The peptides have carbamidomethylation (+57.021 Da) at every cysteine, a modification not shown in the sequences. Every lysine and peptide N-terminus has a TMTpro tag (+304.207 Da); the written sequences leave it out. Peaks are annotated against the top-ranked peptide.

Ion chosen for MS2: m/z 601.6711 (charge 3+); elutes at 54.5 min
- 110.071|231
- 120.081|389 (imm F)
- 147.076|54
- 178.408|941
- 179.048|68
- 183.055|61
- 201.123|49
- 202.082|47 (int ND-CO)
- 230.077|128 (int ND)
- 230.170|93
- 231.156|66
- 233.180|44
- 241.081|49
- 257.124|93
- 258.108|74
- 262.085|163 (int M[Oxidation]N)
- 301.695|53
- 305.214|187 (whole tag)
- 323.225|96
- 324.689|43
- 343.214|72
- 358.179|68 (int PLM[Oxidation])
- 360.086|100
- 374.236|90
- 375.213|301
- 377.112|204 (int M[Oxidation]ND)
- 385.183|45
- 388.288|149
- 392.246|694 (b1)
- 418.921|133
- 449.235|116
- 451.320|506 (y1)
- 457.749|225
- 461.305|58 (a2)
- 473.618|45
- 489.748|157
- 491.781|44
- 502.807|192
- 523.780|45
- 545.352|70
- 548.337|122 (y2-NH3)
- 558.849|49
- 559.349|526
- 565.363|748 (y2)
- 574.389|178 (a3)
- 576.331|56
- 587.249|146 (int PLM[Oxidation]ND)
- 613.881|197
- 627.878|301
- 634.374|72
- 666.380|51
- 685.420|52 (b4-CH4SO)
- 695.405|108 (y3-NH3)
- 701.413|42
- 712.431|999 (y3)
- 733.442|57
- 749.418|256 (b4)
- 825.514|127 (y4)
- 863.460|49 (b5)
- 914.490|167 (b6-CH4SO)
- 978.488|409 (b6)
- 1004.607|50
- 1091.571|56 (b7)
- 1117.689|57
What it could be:
1. SPLM[Oxidation]NDIFNK: 99%
Modified residues: oxidation on M4
Share of listed intensity explained: 53%
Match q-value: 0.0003
Taxon: Homo sapiens
Termini: one end was not made by the enzyme

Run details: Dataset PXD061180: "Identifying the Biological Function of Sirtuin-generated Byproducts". Sample origin: Homo sapiens. Sample details: strain: HCT116; material: cell lysate; extract: soluble fraction after 48-58 °C heat gradient; multiplexed treatments: water control, O-acetyl-ADP-ribose, ADP-ribose, nicotinamide, NAD, AMP (1 mM each). The peptides result from digestion with trypsin. These are HCD spectra acquired on Orbitrap Fusion Lumos.